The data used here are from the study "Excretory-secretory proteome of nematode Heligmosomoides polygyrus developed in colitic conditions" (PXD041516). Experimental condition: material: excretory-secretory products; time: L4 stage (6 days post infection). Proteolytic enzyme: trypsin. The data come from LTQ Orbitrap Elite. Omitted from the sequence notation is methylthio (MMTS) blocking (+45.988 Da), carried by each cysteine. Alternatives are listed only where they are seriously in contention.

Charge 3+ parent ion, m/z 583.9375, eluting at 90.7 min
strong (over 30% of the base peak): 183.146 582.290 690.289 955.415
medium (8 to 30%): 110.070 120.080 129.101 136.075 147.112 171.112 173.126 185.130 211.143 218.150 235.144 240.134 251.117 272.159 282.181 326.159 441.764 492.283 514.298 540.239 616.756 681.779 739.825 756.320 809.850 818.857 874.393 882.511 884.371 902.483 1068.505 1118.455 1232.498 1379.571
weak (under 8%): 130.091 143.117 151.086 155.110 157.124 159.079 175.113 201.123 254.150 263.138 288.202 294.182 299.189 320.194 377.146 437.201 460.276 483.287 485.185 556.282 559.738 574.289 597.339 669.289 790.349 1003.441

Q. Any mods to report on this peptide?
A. Yes, record deamidation on Q12.

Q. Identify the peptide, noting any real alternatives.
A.
1) LGTVFNDECQHQ[Deamidated]LAK	very likely

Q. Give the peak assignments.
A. 690.289 y11^2+, 616.756 y10^2+, 120.080 F immonium, 818.857 y14^2+, 1232.498 y10, 739.825 y12^2+, 809.850 y14-H2O^2+, 1118.455 y9, 147.112 y1, 110.070 H immonium, 129.101 y1-H2O, 171.112 b2, 874.393 y7, 1379.571 y11, 218.150 y2, 272.159 b3, 681.779 y11-NH3^2+, 254.150 b3-H2O, 597.339 y5, 1003.441 y8, 559.738 y9^2+, 201.123 y2-NH3, 790.349 y13^2+, 143.117 a2, 460.276 y4, 377.146 int. FND